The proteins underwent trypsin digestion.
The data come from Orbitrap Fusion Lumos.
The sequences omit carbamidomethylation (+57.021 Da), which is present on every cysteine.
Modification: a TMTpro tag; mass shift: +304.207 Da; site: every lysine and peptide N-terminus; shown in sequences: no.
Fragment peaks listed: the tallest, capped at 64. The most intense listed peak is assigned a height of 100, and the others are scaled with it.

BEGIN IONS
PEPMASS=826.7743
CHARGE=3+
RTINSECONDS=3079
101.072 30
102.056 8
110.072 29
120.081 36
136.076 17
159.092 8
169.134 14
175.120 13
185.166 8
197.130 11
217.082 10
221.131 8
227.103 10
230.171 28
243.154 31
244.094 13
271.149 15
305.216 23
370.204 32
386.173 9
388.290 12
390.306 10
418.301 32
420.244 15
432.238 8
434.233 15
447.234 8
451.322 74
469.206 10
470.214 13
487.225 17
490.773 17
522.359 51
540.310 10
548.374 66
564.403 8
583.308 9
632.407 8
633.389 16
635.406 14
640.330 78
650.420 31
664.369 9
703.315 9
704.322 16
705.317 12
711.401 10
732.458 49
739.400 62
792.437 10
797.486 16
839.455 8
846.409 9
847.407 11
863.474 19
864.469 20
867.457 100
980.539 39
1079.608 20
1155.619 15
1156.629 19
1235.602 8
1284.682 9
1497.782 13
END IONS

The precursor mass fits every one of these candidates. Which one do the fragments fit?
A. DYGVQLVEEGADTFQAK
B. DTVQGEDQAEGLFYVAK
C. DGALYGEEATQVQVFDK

Choice A (DYGVQLVEEGADTFQAK). Ion matches (b and y): 11 for A, 3 for B and 2 for C.

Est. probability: 99%
Peak annotations: 101.072 [immonium Q]; 102.056 [immonium E]; 120.081 [immonium F]; 136.076 [immonium Y]; 217.082 [int. DT]; 244.094 [int. GAD]; 305.216 [cleaved tag]; 420.244 [b_1+]; 451.322 [y_1+]; 522.359 [y_2+]; 583.308 [b_2+]; 632.407 [y_3-H2O+]; 633.389 [y_3-NH3+]; 640.330 [b_3+]; 650.420 [y_3+]; 711.401 [a_4+]; 739.400 [b_4+]; 797.486 [y_4+]; 867.457 [b_5+]; 980.539 [b_6+]; 1079.608 [b_7+]